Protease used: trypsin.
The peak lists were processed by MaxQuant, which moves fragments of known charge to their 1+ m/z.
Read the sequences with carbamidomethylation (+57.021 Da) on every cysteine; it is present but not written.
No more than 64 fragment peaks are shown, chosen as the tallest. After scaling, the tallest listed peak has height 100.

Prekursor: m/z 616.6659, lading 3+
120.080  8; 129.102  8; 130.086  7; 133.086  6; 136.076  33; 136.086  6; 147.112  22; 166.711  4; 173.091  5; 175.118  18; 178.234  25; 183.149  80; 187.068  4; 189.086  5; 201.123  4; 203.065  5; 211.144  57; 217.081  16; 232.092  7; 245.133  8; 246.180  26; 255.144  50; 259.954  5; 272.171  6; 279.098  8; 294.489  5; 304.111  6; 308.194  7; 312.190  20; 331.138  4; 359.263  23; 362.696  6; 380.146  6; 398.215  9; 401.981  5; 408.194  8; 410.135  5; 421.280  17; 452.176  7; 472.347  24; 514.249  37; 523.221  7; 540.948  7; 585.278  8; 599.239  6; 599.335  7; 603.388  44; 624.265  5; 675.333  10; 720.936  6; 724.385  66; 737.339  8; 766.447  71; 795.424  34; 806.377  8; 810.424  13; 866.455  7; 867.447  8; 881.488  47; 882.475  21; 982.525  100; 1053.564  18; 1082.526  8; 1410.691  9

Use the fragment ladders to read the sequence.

Precursor (3+) at m/z 616.6659: neutral mass 1846.976 Da.

y ladder (C-terminus first), start = water + proton (19.018):
y1 147.112: +128.094 = K
y2 246.180: +99.068 = V
y3 359.263: +113.083 = L/I
y4 472.347: +113.084 = L/I
y5 603.388: +131.041 = M
y6 766.447: +163.059 = Y
y7 881.488: +115.041 = D
y8 982.525: +101.037 = T
y9 1053.564: +71.039 = A
The gap from the last y ion to the whole peptide (MH+) is 794.42, which corresponds to a stretch of undetermined residues

b series from the N-terminal end, starting value H+ (1.007):
b2 211.144: +210.137 = a gap that may be L/I + P (this step gives no order)
b3 308.194: +97.050 = P
b4 421.280: +113.086 = L/I
b ion 724.385: +303.105 = a stretch of undetermined residues
b ion 795.424: +71.039 = A
b ion 866.455: +71.031 = A
b ion 1082.526: +216.071 = a gap that may be D + T, or E + S (this step gives no order)

The steps fix {210.137}PL{303.105}AATDYMLLVK, where a mass stands for residues that they leave open. Mass does not tell L from I, so L stands for either.

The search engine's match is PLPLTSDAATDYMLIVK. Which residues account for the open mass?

- PL: calculated 210.137, observed 210.137
- TSD: calculated 303.107, observed 303.105
The peptide's calculated mass is 1846.975 Da.

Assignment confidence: confident
Peak identities:
* 129.102 = y1-18
* 130.086 = y1-17
* 136.076 = imm. Y
* 147.112 = y1
* 173.091 = internal AT
* 183.149 = a2
* 187.068 = internal DA
* 189.086 = internal TS
* 203.065 = internal SD
* 211.144 = b2
* 217.081 = internal TD
* 245.133 = internal ML
* 246.180 = y2
* 279.098 = internal DY
* 304.111 = internal TSD
* 308.194 = b3
* 312.190 = internal PLT
* 359.263 = y3
* 380.146 = internal TDY
* 408.194 = internal YML
* 410.135 = internal DYM
* 421.280 = b4
* 472.347 = y4
* 514.249 = internal PLTSD
* 523.221 = internal DYML
* 603.388 = y5
* 724.385 = b7
* 766.447 = y6
* 795.424 = b8
* 810.424 = y15-18^2
* 866.455 = b9
* 867.447 = y16-17^2
* 881.488 = y7
* 982.525 = y8
* 1053.564 = y9
* 1082.526 = b11
* 1410.691 = y13-17